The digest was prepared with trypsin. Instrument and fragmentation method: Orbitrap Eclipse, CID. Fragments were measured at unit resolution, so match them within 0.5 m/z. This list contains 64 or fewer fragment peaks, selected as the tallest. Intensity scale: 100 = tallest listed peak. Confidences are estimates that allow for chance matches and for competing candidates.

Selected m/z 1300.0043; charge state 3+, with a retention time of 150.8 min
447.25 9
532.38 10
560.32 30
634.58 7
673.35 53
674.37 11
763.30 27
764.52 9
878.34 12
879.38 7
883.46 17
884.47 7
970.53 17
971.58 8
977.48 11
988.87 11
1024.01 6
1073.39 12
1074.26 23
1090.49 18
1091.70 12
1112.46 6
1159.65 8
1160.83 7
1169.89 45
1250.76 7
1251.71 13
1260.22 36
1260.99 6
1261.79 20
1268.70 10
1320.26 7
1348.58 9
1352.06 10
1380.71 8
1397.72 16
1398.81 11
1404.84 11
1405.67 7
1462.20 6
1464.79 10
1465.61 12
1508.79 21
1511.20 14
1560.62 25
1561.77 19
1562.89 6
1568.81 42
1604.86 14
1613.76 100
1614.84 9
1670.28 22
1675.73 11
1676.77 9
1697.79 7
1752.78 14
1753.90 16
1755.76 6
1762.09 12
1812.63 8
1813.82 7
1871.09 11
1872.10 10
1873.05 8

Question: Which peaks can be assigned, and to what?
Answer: y4 (763.30) | y5 (878.34) | y6 (977.48) | y7 (1090.49) | y10 (1397.72) | y11 (1560.62) | y12 (1675.73) | y13 (1812.63) | y15(2+) (1024.01) | y18(2+) (1159.65) | y22(2+) (1352.06) | y24(2+) (1464.79) | y27(2+) (1613.76) | y28(2+) (1670.28) | b2 (447.25) | b3 (560.32) | b4 (673.35) | b6 (883.46) | b7 (970.53) | b11 (1380.71) | b15 (1752.78) | b19(2+) (1112.46) | b20(2+) (1169.89) | b23(2+) (1348.58) | b24(2+) (1404.84) | b26(2+) (1511.20) | b29(2+) (1697.79) | b30(2+) (1762.09) | a3 (532.38) | y16(2+) or y7-NH3 (1073.39) | b4 iso1 (674.37) | y5 iso1 (879.38) | b6 iso1 (884.47) | b7 iso1 (971.58) | y10 iso1 (1398.81) | y11 iso1 (1561.77) | y12 iso1 (1676.77) | b15 iso1 (1753.90) | y13 iso1 (1813.82)

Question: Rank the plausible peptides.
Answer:
1. (+229.16)-C(+57.02)GLLPISPEALSLGDVAYHDYHGILVDEEEK(+229.16) (0.99)